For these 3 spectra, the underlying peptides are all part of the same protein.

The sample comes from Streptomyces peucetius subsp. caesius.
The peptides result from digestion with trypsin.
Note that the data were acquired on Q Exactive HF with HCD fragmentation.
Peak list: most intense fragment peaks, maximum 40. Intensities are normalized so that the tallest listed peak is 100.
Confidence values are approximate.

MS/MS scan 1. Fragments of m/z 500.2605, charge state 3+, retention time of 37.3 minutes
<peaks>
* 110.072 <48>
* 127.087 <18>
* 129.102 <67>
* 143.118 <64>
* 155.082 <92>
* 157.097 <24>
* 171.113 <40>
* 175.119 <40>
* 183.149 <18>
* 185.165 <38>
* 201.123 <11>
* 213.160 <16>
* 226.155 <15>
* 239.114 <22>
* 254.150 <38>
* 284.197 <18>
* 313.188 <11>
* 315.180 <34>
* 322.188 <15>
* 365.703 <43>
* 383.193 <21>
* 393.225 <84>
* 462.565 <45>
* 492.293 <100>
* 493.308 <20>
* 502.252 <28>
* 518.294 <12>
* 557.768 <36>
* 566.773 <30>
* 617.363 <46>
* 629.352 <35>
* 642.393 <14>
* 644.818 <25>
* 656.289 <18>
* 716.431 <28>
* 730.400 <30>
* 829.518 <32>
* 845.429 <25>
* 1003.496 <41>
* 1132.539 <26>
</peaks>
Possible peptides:
#1 IPGVEGTDTHVAFR [high]
Assigned peaks: {"y4": 492.293, "int PG": 155.082, "y3": 393.225, "int GV-CO": 129.102, "imm H": 110.072, "y13+++": 462.565, "y6++": 365.703, "y9": 1003.496, "y1": 175.119, "int PGV": 254.150, "y10-H2O++": 557.768, "y5": 629.352, "y5++": 315.180, "y10++": 566.773, "y6": 730.400, "y9++": 502.252, "y10": 1132.539, "y12++": 644.818, "y7": 845.429, "int GV": 157.097, "int TH": 239.114, "int PGVE": 383.193, "int PG-CO": 127.087, "a2": 183.149, "y2": 322.188}
Probable co-eluting peptide: AVLVVNVASK (2+), giving b2 171.113, b3 284.197, y5 518.294, y6 617.363, y7 716.431, y8 829.518

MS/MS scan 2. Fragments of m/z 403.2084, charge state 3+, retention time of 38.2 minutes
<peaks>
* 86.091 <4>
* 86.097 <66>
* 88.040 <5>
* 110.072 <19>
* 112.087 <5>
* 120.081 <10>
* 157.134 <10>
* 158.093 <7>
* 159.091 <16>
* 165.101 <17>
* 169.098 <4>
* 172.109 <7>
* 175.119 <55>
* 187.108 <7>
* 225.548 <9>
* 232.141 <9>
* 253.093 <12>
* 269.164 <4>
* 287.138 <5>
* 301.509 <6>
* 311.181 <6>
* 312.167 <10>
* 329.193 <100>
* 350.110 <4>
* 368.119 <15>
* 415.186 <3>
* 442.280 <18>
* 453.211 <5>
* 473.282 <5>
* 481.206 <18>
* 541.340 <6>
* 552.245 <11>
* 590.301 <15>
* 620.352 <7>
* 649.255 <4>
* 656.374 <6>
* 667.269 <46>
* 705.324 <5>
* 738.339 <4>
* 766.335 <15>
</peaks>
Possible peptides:
#1 HDDLADVIPGR [high]
Assigned peaks: {"y3": 329.193, "imm L/I": 86.097, "y1": 175.119, "b6": 667.269, "imm H": 110.072, "y4": 442.280, "b4": 481.206, "y3++": 165.101, "b3": 368.119, "b7": 766.335, "b2": 253.093, "b5": 552.245, "y3-NH3": 312.167, "y2": 232.141, "y1-NH3": 158.093, "y3-H2O": 311.181, "y5": 541.340, "y6": 656.374, "a4": 453.211, "imm R-NH3": 112.087, "imm D": 88.040, "b6-H2O": 649.255, "b3-H2O": 350.110, "a7": 738.339, "int DDLA": 415.186}

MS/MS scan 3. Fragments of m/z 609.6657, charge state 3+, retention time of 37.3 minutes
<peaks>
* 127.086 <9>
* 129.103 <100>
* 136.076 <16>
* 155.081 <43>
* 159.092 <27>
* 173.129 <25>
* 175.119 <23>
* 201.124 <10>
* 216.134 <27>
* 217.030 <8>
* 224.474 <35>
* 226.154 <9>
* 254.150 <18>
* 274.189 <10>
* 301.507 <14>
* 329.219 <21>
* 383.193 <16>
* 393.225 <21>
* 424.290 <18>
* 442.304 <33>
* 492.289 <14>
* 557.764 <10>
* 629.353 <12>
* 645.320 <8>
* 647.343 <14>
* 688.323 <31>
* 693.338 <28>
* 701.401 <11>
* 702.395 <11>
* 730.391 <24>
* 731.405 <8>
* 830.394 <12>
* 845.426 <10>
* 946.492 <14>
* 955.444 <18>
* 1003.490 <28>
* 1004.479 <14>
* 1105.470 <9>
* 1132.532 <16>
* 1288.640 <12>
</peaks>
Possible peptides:
#1 ISKIPGVEGTDTHVAFR [high]
Assigned peaks: {"int PG": 155.081, "b4": 442.304, "y9": 1003.490, "y13++": 693.338, "int SK": 216.134, "a2": 173.129, "y6": 730.391, "y1": 175.119, "y3": 393.225, "b3": 329.219, "b4-H2O": 424.290, "int PGV": 254.150, "y10": 1132.532, "int PGVE": 383.193, "y8": 946.492, "y4": 492.289, "y12": 1288.640, "y5": 629.353, "b2": 201.124, "y7": 845.426, "y10-H2O++": 557.764, "int PG-CO": 127.086}

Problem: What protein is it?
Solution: Lrp/AsnC ligand binding domain-containing protein (OGH68_09390, A0ABY6I7F6).

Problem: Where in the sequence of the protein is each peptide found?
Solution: HDDLADVIPGR (49-59), ISKIPGVEGTDTHVAFR (60-76), IPGVEGTDTHVAFR (63-76).

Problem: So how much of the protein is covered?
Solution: 28 of 93 residues; coverage 30%.